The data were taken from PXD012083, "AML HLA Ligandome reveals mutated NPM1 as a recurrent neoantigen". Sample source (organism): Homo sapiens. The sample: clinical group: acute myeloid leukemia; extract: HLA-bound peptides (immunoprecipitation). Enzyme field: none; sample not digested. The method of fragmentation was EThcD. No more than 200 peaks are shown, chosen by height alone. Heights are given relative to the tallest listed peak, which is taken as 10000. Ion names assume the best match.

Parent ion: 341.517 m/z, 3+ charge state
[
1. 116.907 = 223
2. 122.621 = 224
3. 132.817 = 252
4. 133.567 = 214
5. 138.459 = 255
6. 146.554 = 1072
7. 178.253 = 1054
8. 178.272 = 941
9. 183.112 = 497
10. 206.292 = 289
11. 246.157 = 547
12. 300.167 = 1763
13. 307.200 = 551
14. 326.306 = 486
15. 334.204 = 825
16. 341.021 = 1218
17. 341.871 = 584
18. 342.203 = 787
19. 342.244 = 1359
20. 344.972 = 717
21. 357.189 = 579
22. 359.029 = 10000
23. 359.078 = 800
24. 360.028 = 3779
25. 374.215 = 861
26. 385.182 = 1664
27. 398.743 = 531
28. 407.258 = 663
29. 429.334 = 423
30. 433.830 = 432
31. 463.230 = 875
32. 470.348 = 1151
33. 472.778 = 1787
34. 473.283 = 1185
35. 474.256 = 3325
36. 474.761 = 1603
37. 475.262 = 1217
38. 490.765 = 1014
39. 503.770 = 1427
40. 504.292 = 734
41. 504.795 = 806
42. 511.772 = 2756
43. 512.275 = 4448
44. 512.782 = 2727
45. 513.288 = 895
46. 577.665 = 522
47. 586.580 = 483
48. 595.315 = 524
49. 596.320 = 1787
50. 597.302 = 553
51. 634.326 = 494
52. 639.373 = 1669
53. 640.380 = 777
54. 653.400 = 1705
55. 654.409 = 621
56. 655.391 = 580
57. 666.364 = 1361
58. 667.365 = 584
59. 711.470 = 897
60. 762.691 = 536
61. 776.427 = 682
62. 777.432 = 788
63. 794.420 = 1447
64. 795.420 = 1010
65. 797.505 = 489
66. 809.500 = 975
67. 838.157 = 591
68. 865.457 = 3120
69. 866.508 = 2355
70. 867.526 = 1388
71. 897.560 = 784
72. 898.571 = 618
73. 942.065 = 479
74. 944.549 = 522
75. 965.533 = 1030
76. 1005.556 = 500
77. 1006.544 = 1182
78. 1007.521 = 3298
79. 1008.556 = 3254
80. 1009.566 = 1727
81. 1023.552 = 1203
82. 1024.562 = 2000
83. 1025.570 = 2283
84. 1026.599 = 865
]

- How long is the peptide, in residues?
  It has 9 residues.

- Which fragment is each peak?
  246.157  y_2 +AR
374.215  y_3 +Q
655.391  y_6 +LPA
639.373  z_6
776.427  z_7 +H
385.182  c_3 +ETH
595.315  c_5 +LP
666.364  c_6 +A
794.420  c_7 +Q
865.457  c_8 +A
357.189  y_3-NH3
640.380  z_6+H
463.230  b_4-H2O
511.772  precursor++
667.365  c_6 M+1
795.420  c_7 M+1

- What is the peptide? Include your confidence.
  ETHLPAQAR (prob. 0.99)